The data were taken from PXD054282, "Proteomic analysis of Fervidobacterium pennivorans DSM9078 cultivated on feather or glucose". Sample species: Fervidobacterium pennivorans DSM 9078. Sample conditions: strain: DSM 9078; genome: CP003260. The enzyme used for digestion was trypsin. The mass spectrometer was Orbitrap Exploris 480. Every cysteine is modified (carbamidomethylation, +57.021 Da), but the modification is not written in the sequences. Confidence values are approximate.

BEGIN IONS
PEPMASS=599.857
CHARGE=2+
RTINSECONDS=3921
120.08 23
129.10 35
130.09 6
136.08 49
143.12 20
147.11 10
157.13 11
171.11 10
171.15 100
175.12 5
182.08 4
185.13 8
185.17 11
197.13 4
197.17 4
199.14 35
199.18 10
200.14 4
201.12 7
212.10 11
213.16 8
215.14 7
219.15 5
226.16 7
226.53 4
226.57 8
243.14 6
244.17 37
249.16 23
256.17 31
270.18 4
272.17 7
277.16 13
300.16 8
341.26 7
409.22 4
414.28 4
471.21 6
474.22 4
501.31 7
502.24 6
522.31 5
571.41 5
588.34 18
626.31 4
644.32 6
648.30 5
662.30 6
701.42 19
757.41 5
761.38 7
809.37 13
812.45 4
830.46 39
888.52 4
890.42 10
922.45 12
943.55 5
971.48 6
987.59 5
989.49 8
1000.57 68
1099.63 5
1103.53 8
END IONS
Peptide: VVGIELSSGLPK, 0.99
Formula: C54H95N13O17; Explained intensity: 58%; Bonds covered: 10 of 11; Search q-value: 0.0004; Organism: Fervidobacterium pennivorans; Neutral mass: 1197.699 Da; Cleavage: one end was not made by the enzyme; Stretches of unproven order: G9-L10
Fragment ions: 147.11 is y1 +K | 244.17 is y2 +P | 414.28 is y4 +GL | 501.31 is y5 +S | 588.34 is y6 +S | 701.42 is y7 +L | 830.46 is y8 +E | 943.55 is y9 +I | 1000.57 is y10 +G | 1099.63 is y11 +V | 199.14 is b2 +VV | 256.17 is b3 +G | 129.10 is y1-H2O | 130.09 is y1-NH3 | 226.16 is y2-H2O | 812.45 is y8-H2O | 171.15 is a2 | 143.12 is int. GI-CO | 171.11 is int. GI | 201.12 is int. LS | 215.14 is int. IE-CO | 243.14 is int. IE | 270.18 is int. VGI | 300.16 is int. GIE